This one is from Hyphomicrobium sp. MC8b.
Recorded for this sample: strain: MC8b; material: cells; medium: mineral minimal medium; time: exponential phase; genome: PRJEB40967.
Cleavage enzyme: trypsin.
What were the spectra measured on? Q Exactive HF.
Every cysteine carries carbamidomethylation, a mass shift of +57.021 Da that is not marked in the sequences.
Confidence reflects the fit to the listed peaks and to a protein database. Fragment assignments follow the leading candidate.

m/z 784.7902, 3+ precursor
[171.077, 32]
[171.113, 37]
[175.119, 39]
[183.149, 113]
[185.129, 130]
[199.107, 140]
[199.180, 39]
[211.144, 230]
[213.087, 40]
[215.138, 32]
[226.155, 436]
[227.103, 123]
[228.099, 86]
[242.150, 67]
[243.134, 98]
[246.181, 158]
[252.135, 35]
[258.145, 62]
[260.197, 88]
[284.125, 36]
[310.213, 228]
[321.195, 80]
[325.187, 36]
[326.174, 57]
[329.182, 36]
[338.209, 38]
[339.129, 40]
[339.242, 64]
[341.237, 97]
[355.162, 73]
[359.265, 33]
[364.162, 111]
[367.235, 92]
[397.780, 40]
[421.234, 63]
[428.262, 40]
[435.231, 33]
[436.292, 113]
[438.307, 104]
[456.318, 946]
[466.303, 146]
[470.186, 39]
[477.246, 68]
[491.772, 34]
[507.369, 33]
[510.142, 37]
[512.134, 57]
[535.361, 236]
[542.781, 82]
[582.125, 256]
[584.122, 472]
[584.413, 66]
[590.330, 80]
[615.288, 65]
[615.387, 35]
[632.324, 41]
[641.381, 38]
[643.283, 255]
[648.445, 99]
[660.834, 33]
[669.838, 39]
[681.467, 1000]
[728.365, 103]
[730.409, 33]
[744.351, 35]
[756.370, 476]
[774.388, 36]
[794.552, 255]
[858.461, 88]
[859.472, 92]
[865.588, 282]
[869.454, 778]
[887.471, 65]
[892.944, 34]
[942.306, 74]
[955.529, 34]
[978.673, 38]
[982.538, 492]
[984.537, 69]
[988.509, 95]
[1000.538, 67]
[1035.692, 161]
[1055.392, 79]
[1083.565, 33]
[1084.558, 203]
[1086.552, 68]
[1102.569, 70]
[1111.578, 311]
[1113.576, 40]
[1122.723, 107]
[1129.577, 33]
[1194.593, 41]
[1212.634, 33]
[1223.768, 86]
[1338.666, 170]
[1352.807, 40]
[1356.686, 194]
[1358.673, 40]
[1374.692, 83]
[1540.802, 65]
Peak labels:
GL internal: 171.113
LP-CO internal: 183.149
LA internal: 185.129
a2: 199.107
LP internal: 211.144
IE-CO internal: 215.138
PK internal: 226.155
b2: 227.103
GLA internal: 242.150
IE internal: 243.134
y2: 246.181
SGL internal: 258.145
PLV internal: 310.213
SGLA internal: 329.182
LPK internal: 339.242
y6++: 341.237
y3: 359.265
PEH internal: 364.162
y7++: 397.780
b8-H2O++: 435.231
LPKP internal: 436.292
y4-H2O: 438.307
y4: 456.318
PEHI internal: 477.246
b9-H2O++: 491.772
PKPLV internal: 535.361
y5: 584.413
PEHII internal: 590.330
b6-H2O: 643.283
y6: 681.467
b7-H2O: 756.370
y7: 794.552
a8: 859.472
y8: 865.588
b8-H2O: 869.454
b8: 887.471
y9: 978.673
b9-H2O: 982.538
b9: 1000.538
y10: 1035.692
b10-H2O: 1111.578
y11: 1122.723
b10: 1129.577
b11-H2O: 1212.634
y12: 1223.768
y13: 1352.807
b13-H2O: 1356.686
b13: 1374.692
b15-H2O: 1540.802
Rank 1: EPAPEHIIIETSGLALPKPLVK
Probability correct: 99%
Mods: none
Matched intensity: 70%
Bond coverage: 14 of 21
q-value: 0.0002
Precursor neutral mass: 2351.349 Da
Order not fixed by the main ion series: E1-P2, A3-I8, V21-K22